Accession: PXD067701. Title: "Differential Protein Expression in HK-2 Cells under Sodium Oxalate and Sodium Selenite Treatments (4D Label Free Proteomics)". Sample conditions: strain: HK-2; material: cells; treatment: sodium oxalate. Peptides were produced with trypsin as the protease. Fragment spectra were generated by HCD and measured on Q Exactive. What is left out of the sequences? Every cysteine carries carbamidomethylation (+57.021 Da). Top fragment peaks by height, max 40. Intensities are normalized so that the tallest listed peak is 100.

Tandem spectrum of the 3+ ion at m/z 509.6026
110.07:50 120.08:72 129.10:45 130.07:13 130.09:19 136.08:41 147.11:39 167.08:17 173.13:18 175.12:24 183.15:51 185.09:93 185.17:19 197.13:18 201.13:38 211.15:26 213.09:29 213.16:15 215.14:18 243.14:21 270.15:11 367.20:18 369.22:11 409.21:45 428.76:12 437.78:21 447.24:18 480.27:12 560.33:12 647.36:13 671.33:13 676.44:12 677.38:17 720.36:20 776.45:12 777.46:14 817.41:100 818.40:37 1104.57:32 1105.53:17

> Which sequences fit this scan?
DPPLSSIPCLHYK
Match confidence: firm, 99%

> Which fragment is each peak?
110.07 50 H immonium
120.08 72 none
129.10 45 y1-H2O
130.07 13 none
130.09 19 y1-NH3
136.08 41 Y immonium
147.11 39 y1
167.08 17 none
173.13 18 LS-CO internal
175.12 24 none
183.15 51 PL-CO internal
185.09 93 a2
185.17 19 none
197.13 18 none
201.13 38 LS internal
211.15 26 PL internal
213.09 29 b2
213.16 15 none
215.14 18 none
243.14 21 none
270.15 11 none
367.20 18 none
369.22 11 none
409.21 45 y6²⁺
428.76 12 none
437.78 21 none
447.24 18 y3
480.27 12 none
560.33 12 y4
647.36 13 none
671.33 13 none
676.44 12 none
677.38 17 none
720.36 20 y5
776.45 12 none
777.46 14 none
817.41 100 y6
818.40 37 none
1104.57 32 y9
1105.53 17 none